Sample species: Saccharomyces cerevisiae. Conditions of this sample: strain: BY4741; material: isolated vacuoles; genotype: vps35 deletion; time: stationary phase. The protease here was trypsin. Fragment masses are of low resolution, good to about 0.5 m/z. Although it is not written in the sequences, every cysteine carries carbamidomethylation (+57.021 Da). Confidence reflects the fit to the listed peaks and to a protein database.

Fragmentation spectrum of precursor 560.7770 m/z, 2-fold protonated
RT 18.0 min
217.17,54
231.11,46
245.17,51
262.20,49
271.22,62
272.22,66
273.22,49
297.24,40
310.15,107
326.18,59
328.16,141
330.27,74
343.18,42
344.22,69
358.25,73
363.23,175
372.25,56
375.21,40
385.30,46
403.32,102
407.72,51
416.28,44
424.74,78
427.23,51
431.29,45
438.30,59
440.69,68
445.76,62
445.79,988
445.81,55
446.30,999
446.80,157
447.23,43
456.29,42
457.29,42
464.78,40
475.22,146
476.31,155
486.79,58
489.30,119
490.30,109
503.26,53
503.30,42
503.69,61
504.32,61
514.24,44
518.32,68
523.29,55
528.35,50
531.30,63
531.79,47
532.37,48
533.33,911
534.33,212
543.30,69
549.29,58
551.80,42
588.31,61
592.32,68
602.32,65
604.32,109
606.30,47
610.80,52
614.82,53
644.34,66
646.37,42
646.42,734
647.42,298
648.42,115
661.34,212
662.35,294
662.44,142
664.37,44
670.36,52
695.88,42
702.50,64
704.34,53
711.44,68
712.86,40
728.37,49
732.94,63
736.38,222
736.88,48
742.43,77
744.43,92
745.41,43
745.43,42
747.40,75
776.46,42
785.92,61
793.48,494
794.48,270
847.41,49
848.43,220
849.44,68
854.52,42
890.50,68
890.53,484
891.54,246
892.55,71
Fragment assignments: 445.79 is y8^2+; 533.33 is y5; 646.42 is y6; 793.48 is y7; 890.53 is y8; 647.42 is y6 isotope; 794.48 is y7 isotope; 891.54 is y8 isotope; 534.33 is y5 isotope; 363.23 is y3; 476.31 is y4; 475.22 is b4; 328.16 is b3; 310.15 is b3-H2O; 588.31 is b5; 245.17 is y2-NH3; 262.20 is y2; 231.11 is b2; 457.29 is b4-H2O; 776.46 is y7-NH3
Proposed peptide: DDPFLGITDK
Estimated confidence: secure, 99%
Not ruled out: none
Modified residues: none; Calculated monoisotopic mass: 1119.5448 Da; Cleavages seen: 7 of 9; Taxon: Saccharomyces cerevisiae; Neutral mass: 1119.539 Da; Order not shown by the fragments: D9-K10